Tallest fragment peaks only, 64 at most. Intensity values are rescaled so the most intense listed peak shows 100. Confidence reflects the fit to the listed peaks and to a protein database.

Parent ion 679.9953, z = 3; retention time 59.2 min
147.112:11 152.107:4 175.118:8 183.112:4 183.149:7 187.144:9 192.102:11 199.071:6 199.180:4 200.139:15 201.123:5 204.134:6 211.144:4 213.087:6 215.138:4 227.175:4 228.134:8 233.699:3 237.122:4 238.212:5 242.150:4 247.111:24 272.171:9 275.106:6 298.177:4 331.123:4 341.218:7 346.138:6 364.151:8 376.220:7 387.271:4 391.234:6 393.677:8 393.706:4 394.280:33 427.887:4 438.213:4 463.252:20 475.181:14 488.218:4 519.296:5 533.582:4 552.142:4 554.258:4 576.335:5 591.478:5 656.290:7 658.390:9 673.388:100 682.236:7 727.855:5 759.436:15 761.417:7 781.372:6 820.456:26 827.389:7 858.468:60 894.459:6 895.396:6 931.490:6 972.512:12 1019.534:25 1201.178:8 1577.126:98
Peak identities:
m/z 147.11: y1 +K
m/z 376.22: y3 +TQ
m/z 463.25: y4 +S
m/z 576.34: y5 +L
m/z 673.39: y6 +P
m/z 820.46: y7 +F
m/z 215.14: b2 +LT
m/z 656.29: b6
m/z 931.49: y8-NH3
m/z 187.14: a2
m/z 298.18: int(PLS)
m/z 331.12: int(TND)
m/z 346.14: int(FDT-H2O)
m/z 364.15: int(FDT)
m/z 475.18: int(DPDF)
Assignment: LTNDPDFDTAQFPLSTQK
Match confidence: 99%
PTMs: none
Theoretical neutral mass: 2036.9691 Da
Precursor mass error: -2.5 ppm
Share of listed intensity explained: 31%
Cleavages seen: 8 of 17
Protein's organism: Schistosoma mansoni

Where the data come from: The sample derives from Schistosoma mansoni. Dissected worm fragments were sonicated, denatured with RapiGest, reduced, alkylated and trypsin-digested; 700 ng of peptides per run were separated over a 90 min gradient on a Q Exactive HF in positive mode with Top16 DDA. Experimental condition: material: esophageal fragment of adult worm; time: adult, 45 days after mouse infection. For digestion, trypsin was used. Run on Q Exactive HF.